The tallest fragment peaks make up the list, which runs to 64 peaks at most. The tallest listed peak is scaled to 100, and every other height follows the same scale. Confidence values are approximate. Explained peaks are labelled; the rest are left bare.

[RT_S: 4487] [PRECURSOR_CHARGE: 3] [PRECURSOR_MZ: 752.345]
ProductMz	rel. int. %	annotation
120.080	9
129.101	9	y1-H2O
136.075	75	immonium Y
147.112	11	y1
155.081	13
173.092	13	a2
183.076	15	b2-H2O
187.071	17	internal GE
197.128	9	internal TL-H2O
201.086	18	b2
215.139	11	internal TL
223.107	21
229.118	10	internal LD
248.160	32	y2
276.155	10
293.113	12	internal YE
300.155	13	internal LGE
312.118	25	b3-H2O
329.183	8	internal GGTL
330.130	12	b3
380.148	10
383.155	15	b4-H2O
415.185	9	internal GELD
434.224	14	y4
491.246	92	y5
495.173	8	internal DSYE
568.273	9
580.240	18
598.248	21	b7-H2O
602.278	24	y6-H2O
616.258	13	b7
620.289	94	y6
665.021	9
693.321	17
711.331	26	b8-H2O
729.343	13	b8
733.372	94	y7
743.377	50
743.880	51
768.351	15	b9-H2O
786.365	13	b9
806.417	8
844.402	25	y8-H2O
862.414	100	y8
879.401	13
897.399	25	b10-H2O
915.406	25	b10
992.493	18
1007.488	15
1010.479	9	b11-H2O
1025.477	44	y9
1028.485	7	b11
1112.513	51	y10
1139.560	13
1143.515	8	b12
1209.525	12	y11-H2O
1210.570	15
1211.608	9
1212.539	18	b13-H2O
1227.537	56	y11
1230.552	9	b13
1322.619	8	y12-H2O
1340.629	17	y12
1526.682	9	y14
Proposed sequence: EAEAGGTLGELDSYEIEGGETK, 99%
Mods: none | Formula: C94H147N23O41 | Explained intensity: 79%

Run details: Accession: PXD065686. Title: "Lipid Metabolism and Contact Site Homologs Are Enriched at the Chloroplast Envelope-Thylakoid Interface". Sampled organism(s): Lathyrus oleraceus. Conditions of this sample: material: chloroplast membrane fraction; extract: sucrose gradient membrane fraction, in-gel tryptic digest. The peptides result from digestion with trypsin. The experiment used Orbitrap Eclipse as its mass spectrometer.